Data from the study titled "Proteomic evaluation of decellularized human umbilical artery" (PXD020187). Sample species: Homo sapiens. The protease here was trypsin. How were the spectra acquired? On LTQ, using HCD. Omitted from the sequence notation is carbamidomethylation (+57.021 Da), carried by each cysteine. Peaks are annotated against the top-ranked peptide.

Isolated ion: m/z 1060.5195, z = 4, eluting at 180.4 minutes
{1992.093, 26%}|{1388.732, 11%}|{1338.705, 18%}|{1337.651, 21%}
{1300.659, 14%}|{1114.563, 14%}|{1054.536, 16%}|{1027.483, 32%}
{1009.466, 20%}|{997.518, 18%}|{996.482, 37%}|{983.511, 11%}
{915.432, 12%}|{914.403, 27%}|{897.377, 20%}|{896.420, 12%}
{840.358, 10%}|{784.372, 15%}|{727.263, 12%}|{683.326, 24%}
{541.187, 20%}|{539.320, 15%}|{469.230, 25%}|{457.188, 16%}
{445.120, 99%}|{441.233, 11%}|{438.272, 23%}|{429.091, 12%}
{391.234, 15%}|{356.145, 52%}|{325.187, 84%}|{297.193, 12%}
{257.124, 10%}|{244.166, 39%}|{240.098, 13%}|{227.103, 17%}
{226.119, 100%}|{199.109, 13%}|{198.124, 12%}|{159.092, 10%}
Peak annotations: 244.166 y2 +PK, 391.234 y3 +F, 983.511 y8, 1114.563 y9 +M, 1300.659 y11 +SV, 996.482 y17 2+, 1337.651 y23 2+, 257.124 b2 +QQ, 914.403 b8, 1027.483 b9 +I, 240.098 b2-NH3, 541.187 b5-NH3, 727.263 b6-NH3, 840.358 b7-NH3, 897.377 b8-NH3, 1009.466 b9-H2O, 325.187 internal PQV, 356.145 internal PEE, 438.272 internal IPQV, 441.233 internal ITPE, 457.188 internal TPEE, 469.230 internal PEEI, 539.320 internal PQVIT, 683.326 internal PEEIVD, 159.092 W immonium
ID: QQADDWLGIPQVITPEEIVDPNVDEHSVMTYLSQFPK [90%]
Modified residues: none; Matched intensity: 59%; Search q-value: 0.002; From protein: Filamin-A (FLNA, P21333); Taxon: Homo sapiens; Measured neutral mass: 4238.049 Da; Termini: one end was not made by the enzyme; Order taken from the database: A3-G8, P10-T14, P15-D20, P21-H26, S27-V28, T30-Q34, P36-K37